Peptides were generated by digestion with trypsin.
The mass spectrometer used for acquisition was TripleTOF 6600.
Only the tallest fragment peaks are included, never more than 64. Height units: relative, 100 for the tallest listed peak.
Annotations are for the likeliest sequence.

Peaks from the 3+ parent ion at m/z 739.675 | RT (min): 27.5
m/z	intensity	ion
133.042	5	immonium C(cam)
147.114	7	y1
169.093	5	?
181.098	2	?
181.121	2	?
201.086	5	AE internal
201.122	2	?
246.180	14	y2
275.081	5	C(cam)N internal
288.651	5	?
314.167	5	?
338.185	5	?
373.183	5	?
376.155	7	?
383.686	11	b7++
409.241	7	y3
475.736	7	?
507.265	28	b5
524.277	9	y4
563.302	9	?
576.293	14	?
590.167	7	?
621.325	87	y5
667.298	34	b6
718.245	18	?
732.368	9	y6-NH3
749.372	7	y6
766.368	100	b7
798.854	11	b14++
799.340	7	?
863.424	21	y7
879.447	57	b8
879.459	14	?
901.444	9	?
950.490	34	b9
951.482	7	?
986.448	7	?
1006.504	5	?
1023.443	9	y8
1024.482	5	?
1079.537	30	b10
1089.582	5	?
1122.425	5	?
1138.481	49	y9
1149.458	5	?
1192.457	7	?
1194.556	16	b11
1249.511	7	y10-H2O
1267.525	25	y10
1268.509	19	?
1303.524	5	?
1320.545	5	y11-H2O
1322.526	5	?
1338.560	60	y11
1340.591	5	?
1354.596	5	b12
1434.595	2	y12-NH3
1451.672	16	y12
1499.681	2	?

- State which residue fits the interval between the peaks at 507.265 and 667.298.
  A gap of 160.033 fits cysteine (C) with carbamidomethylation, residue mass 160.031.

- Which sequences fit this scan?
  1. HAGQLC(cam)VLAEDC(cam)NQPDYVK | 0.99

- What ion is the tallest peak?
  m/z 766.368: b7, the first 7 residues (HAGQLCV), charge 1+.

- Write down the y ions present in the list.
  y1, y2, y3, y4, y5, y6, y7, y8, y9, y10, y11 and y12.